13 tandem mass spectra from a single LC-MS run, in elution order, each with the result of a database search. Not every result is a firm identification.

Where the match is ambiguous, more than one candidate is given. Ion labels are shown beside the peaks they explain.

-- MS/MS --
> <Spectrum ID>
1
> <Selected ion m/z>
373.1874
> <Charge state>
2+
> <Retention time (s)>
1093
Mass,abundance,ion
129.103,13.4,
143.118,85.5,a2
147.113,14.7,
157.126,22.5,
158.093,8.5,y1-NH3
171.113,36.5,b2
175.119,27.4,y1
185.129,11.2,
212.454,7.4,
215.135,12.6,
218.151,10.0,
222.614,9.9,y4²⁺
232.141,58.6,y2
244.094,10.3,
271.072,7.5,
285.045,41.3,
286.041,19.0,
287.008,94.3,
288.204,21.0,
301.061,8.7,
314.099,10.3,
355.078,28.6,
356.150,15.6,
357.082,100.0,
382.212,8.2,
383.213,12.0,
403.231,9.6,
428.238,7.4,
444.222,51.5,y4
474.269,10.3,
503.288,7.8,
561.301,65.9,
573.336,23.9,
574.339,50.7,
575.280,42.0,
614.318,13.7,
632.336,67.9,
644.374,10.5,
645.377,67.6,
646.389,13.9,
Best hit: AVMPDGR
Match probability: 65%
Also possible: something unlisted (prob. 35%)

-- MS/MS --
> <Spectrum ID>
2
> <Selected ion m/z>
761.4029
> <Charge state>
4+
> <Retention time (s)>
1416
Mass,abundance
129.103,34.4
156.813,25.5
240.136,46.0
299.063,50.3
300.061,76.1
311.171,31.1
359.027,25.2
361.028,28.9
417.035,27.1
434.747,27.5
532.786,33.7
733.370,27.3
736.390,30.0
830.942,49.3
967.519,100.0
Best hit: unidentified

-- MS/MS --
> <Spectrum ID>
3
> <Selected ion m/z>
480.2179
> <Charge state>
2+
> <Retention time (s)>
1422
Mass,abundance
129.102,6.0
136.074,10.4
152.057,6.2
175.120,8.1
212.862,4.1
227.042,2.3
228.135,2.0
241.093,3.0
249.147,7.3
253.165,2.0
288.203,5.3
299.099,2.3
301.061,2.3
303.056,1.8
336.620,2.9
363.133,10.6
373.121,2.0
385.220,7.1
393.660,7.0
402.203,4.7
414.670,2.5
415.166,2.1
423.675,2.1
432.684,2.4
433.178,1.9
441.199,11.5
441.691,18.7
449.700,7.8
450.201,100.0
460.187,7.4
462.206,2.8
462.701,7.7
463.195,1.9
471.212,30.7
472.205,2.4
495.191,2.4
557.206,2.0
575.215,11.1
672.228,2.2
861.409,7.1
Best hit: unassigned

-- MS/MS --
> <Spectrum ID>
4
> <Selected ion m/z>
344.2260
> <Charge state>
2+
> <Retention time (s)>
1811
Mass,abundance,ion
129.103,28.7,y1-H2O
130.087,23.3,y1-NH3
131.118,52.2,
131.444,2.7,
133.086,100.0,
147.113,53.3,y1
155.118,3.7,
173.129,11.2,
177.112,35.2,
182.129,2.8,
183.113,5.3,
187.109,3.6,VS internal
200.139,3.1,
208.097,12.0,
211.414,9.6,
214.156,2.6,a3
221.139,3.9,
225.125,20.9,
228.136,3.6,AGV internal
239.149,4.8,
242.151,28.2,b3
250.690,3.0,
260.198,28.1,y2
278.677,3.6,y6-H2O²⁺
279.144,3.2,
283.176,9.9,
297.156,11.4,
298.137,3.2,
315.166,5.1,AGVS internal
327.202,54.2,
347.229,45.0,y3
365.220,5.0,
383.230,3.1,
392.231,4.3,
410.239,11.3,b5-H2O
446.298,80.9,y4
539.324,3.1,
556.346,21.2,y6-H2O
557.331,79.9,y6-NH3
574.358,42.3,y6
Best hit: LAGVSIK
Match probability: 90%

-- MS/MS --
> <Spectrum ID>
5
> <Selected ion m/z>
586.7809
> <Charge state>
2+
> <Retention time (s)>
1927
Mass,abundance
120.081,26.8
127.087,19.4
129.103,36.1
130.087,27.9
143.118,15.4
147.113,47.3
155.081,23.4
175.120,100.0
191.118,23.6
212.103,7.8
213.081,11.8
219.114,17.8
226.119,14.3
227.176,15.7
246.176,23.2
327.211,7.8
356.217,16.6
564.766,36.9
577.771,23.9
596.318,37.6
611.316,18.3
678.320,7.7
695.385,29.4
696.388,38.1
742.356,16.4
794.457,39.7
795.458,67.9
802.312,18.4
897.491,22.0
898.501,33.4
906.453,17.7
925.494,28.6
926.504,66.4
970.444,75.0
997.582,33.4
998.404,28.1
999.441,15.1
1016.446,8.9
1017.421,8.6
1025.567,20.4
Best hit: unassigned

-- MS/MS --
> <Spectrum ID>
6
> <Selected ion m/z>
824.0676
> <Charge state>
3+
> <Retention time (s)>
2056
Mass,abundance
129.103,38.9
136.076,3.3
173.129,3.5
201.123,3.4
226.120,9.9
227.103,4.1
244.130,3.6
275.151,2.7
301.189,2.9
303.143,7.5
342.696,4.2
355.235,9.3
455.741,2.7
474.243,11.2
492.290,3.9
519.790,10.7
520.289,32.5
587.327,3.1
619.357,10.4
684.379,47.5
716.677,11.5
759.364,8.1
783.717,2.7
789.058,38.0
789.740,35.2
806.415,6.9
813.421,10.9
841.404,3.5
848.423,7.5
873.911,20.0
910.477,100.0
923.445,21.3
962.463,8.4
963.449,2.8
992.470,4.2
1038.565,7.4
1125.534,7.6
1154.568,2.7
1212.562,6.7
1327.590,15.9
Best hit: unknown

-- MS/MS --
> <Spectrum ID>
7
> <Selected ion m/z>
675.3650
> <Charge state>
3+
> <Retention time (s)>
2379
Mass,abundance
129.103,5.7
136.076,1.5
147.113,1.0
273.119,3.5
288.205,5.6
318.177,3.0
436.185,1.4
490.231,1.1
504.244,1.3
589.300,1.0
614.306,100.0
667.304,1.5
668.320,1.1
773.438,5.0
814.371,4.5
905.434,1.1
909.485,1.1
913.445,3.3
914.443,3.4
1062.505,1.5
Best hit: unassigned

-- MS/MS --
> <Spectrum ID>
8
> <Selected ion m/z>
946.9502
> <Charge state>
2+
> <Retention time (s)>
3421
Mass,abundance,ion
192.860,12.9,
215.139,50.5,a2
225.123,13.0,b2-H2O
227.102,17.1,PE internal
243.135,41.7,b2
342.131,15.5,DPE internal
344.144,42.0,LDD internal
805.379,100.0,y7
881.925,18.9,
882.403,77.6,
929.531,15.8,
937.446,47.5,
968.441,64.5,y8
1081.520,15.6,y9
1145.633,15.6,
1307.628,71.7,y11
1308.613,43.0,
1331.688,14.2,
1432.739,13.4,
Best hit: EILDDPEIYPSDEVMK
Match probability: 90%

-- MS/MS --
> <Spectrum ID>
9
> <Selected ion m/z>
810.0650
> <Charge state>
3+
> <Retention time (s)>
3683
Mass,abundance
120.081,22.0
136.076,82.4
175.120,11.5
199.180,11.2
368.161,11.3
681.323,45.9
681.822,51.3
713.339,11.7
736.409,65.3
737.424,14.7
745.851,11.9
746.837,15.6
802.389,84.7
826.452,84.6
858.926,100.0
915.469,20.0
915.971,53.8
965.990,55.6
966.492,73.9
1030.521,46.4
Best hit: unidentified

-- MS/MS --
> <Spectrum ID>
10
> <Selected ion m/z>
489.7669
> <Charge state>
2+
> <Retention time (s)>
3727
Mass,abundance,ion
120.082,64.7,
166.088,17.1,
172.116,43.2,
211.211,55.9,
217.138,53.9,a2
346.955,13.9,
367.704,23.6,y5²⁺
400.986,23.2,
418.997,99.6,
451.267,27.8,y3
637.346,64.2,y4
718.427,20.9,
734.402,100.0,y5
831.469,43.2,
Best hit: MLPWLYR
Match probability: 85%
Also possible: something unlisted (prob. 15%)

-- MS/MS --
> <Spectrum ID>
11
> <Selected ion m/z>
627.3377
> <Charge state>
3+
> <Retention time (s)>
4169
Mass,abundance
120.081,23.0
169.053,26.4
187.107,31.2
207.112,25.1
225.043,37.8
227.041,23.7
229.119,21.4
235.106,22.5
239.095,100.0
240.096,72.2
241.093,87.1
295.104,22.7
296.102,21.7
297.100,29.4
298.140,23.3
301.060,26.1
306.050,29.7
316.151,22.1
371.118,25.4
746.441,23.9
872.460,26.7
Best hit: no peptide assigned

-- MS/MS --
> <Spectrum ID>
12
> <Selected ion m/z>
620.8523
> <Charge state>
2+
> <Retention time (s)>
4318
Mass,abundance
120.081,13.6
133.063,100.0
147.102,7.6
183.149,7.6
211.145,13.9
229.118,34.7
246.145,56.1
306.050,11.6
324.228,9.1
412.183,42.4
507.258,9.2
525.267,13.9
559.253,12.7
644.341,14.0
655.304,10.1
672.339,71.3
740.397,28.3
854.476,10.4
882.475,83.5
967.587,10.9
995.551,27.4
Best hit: unidentified

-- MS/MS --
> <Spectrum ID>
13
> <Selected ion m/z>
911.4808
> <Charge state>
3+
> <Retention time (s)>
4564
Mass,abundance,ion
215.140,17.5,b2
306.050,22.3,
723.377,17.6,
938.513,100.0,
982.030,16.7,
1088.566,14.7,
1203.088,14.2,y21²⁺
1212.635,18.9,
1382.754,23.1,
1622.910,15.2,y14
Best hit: LTLTEAGFNYHLDSALQQSLEIIR
Match probability: 60%
Also possible: something unlisted (prob. 40%)

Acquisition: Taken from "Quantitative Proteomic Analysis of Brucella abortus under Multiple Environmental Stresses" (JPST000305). Species: Brucella abortus. Conditions of this sample: strain: 104-M; material: cells. The proteins underwent trypsin digestion. The data come from Q Exactive.